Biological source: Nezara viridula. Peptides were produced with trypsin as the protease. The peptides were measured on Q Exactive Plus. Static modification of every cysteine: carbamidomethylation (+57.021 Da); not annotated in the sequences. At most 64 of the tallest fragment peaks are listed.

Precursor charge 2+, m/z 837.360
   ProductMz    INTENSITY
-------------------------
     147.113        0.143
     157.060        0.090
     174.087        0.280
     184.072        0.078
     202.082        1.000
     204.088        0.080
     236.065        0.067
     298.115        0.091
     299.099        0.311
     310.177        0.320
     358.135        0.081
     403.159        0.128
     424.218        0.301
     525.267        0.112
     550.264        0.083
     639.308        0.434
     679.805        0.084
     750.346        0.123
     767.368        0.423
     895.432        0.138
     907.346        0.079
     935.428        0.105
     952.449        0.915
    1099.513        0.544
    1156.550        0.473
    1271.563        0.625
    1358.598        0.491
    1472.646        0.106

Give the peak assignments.
147.11 -> y1, 310.18 -> y2, 424.22 -> y3, 525.27 -> y4, 639.31 -> y5, 767.37 -> y6, 895.43 -> y7, 952.45 -> y8, 1099.51 -> y9, 550.26 -> y9++, 1156.55 -> y10, 1271.56 -> y11, 1358.60 -> y12, 679.81 -> y12++, 1472.65 -> y13, 202.08 -> b2, 403.16 -> b4, 907.35 -> b9, 750.35 -> y6-NH3, 935.43 -> y8-NH3, 184.07 -> b2-H2O, 298.12 -> b3-H2O, 299.10 -> b3-NH3, 174.09 -> a2

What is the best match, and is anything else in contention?
  NSNSN[Deamidated]GFGQQNTNYK, probability 0.99